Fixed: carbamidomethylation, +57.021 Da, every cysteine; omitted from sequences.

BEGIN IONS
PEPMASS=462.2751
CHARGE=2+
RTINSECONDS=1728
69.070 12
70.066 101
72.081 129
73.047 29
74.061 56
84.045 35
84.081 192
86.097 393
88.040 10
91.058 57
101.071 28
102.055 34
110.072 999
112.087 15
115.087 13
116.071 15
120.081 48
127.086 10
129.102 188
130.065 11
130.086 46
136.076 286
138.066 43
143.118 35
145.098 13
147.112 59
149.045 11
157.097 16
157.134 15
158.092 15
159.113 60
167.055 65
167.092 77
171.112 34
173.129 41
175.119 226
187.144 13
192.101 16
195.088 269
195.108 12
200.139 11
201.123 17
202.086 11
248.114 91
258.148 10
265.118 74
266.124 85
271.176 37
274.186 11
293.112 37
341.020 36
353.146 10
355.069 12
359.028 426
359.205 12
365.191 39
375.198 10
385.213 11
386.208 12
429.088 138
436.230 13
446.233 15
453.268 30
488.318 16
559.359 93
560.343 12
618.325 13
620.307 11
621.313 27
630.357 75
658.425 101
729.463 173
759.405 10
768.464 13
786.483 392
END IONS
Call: HGAVASLIR
Probability correct: 99%
Molecular formula: C40H70N14O11 | Theoretical neutral mass: 922.5348 Da | Precursor error: +0.9 ppm | Source protein: Carboxypeptidase Q (DPMN_095497, A0A9D4R4J0) | Residues: 187-195 | Neutral mass: 922.536 Da
Peaks accounted for: y1 = 175.119; y4 = 488.318; y5 = 559.359; y6 = 658.425; y7 = 729.463; y8 = 786.483; b2 = 195.088; b3 = 266.124; b4 = 365.191; b5 = 436.230; y1-NH3 = 158.092; y2-NH3 = 271.176; b3-H2O = 248.114; a2 = 167.092; precursor-H2O^2 = 453.268; int. AV-CO = 143.118; int. AV = 171.112; int. SL-CO = 173.129; int. SL = 201.123; immonium V = 72.081; immonium L/I = 86.097; immonium H = 110.072; immonium R-NH3 = 112.087

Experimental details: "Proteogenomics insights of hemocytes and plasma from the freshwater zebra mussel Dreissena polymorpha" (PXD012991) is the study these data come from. The specimen is from Dreissena polymorpha. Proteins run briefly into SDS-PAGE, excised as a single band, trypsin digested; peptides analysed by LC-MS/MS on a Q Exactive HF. Proteins were subjected to digestion with trypsin.